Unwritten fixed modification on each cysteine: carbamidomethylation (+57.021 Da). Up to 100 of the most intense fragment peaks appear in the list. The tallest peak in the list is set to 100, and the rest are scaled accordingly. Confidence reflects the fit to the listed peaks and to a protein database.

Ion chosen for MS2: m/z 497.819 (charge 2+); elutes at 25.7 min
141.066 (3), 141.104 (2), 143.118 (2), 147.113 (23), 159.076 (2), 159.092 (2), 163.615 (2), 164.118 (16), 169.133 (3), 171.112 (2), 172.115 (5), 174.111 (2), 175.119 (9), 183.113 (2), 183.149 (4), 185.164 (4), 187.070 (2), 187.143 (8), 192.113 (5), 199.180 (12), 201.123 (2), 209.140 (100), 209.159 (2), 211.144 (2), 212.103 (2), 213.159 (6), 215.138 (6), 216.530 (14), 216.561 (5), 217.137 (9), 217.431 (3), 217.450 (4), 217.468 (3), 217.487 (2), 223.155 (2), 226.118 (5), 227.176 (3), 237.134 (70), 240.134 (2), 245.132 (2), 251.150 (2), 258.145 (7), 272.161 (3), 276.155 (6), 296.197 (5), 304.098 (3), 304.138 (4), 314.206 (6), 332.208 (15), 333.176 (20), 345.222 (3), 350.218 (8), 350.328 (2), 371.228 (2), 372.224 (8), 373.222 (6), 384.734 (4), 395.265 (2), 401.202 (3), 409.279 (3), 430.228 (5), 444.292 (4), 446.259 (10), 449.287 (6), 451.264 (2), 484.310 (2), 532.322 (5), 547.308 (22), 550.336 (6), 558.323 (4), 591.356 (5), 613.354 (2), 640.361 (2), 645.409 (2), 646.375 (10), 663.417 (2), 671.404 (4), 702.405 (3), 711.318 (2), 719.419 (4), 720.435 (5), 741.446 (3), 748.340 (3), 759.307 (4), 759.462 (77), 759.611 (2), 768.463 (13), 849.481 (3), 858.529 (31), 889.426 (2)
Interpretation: LLPLKGPEK - high
Modifications: none | Theoretical neutral mass: 993.6223 Da | Share of listed intensity explained: 11% | From protein: Plectin (PLEC, A0A3Q1MRS3) | Position in protein: 3705-3713 | Taxon: Bos taurus | Order not shown by the fragments: G6-P7
Annotated peaks: y1+ 147.113, a2+ 199.180, b2+ 227.176, y2-H2O+ 258.145, y2+ 276.155, y7++ 384.734, y4+ 430.228, y5+ 558.323, y6+ 671.404, y7+ 768.463
Likely interfering peptide: HVLVTLGEK (2+), giving b2+ 237.134, y3+ 333.176, b3+ 350.218, y4+ 446.259, b4+ 449.287, y5+ 547.308, b5+ 550.336, y6+ 646.375, b6+ 663.417, b7+ 720.435, y7+ 759.462, b8+ 849.481, y8+ 858.529

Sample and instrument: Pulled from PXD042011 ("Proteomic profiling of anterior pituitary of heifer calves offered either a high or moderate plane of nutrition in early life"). Biological source: Bos taurus. Frozen pituitary tissue was bead-homogenised and the protein extracted, then digested with the PreOmics iST kit. Label-free LC-MS/MS used an M-Class UPLC coupled to a Q Exactive HF-X in random order. Proteins were quantified with MaxQuant. Recorded for this sample: material: anterior pituitary; time: 21 weeks of age. Proteins were subjected to digestion with trypsin. Dissociation method: HCD.